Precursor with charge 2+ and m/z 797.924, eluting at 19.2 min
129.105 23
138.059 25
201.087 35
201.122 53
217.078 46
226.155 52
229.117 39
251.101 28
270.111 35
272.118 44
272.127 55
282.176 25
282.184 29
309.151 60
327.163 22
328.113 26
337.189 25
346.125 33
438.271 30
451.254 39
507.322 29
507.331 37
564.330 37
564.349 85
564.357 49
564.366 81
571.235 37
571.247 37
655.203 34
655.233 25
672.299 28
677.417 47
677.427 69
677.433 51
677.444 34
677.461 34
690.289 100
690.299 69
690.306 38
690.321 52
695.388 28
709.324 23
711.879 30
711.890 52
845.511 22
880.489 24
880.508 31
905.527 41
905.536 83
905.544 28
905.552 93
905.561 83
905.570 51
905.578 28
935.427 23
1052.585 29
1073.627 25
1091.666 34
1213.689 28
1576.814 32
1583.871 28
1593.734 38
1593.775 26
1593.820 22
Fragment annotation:
  201.12 a2
  217.08 y2-H2O
  229.12 b2
  346.13 y3-H2O
  690.30 y7
  905.54 b9
  1073.63 b11
  1213.69 b13-H2O
Best candidate: EVLGPKPALPAGTEDT
Confidence in the match: tentative
Alternatives: none found

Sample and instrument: The sample derives from Homo sapiens. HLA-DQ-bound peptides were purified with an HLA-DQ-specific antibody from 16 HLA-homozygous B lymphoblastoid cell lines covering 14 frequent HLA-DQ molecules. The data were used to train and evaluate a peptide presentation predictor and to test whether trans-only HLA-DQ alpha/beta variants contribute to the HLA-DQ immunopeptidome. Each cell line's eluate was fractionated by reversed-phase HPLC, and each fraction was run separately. The sample: run type: fraction series; strain: IHW09043; material: HLA-homozygous B lymphoblastoid cells; medium: RPMI with 15% fetal bovine serum and sodium pyruvate; extract: HLA-DQ-bound peptides (SPVL3 antibody affinity eluate); fraction: RP-HPLC fraction 19. These are peptides measured without any protease digest. The data come from TripleTOF 5600.